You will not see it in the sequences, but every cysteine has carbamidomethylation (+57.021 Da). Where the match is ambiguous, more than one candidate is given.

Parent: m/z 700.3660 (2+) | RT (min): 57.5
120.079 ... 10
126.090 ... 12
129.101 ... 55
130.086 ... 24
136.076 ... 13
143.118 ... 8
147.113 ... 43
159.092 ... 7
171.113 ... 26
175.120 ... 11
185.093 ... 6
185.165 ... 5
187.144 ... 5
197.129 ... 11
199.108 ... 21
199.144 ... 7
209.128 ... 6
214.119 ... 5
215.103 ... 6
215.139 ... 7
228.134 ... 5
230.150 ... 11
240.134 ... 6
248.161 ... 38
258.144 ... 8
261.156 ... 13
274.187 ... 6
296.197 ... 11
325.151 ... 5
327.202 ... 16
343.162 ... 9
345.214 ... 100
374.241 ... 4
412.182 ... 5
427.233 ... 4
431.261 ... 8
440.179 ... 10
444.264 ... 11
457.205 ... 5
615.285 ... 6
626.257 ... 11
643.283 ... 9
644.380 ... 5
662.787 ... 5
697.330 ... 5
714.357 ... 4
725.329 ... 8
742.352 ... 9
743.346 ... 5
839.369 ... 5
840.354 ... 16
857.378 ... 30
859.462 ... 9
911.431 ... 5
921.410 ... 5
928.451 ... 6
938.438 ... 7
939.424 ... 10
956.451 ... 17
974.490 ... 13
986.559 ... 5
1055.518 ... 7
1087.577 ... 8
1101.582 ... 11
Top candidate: [Acetyl]-KGDNWVDVVPTK, 0.85
Chemical formula: C63H98N16O20 | Monoisotopic mass: 1398.7143 Da | Explained intensity: 71% | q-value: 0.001 | Protein match: Flagellar filament outer layer protein FlaA, putative (TDE_1408, Q73MU9) | Species: Treponema denticola
Matched peaks: 345.21 y3; 129.10 y1-H2O; 147.11 y1; 248.16 y2; 857.38 b7; 171.11 b1; 130.09 y1-NH3; 199.11 internal-PT; 956.45 b8; 327.20 y3-H2O; 840.35 b7-NH3; 296.20 internal-VVP; 626.26 b5-NH3; 230.15 y2-H2O; 197.13 internal-VP; 440.18 b4-NH3; 939.42 b8-NH3; 742.35 b6; 343.16 b3; 643.28 b5; 143.12 a1; 725.33 b6-NH3; 159.09 immonium W; 938.44 b8-H2O; 199.14 internal-VV; 1055.52 b9; 215.10 internal-VD; 928.45 a8; 457.21 b4; 839.37 b7-H2O; 228.13 b2; 325.15 b3-H2O; 714.36 a6

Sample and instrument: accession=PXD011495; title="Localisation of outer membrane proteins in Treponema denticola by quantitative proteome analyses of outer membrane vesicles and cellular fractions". Sampled organism(s): Treponema denticola ATCC 35405. Experimental condition: strain: ATCC 35405. Digestion of the proteins employed trypsin. The instrument was Q Exactive, and the fragmentation method was HCD.